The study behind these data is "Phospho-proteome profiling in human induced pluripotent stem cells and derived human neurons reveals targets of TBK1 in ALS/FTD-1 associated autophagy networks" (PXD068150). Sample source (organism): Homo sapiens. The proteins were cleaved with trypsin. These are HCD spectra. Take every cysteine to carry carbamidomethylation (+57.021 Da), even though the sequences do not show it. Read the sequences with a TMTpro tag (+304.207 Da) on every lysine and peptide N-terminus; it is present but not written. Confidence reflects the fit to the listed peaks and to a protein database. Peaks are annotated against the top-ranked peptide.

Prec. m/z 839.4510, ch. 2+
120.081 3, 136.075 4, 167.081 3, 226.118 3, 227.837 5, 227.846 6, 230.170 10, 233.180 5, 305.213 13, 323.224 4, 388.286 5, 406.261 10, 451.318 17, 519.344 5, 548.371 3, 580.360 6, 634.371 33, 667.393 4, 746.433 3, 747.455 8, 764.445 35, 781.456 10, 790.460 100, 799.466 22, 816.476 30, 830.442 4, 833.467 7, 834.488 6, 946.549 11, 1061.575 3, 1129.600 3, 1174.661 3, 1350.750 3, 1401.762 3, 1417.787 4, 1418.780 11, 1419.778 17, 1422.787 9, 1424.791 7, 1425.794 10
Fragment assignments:
451.318 y1 +K
580.360 y2 +E
667.393 y3 +S
764.445 y4 +P
406.261 b1 +T
519.344 b2 +L
634.371 b3 +D
747.455 b4 +L
746.433 y4-H2O
833.467 y5-H3PO4
946.549 y6-H3PO4
1061.575 y7-H3PO4
1174.661 y8-H3PO4
816.476 b5-H3PO4
1129.600 b8-H3PO4
790.460 p-H3PO4^2+
830.442 p-H2O^2+
305.213 cleaved tag
Proposed peptide: TLDLS[+79.9663]PSEK
Posterior probability: 99%
Elemental formula: C58[13C]14H123N12[15N]4O26P | Calculated monoisotopic mass: 1676.8883 Da | Error: -0.5 ppm | Backbone bonds with an ion: 8 of 8 | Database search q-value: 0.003 | Protein match: Spindlin interactor and repressor of chromatin-binding protein (SPINDOC, Q9BUA3) | Position in protein: 117-125 | Species: Homo sapiens | Cleavage: one end was not made by the enzyme | Stretches of unproven order: none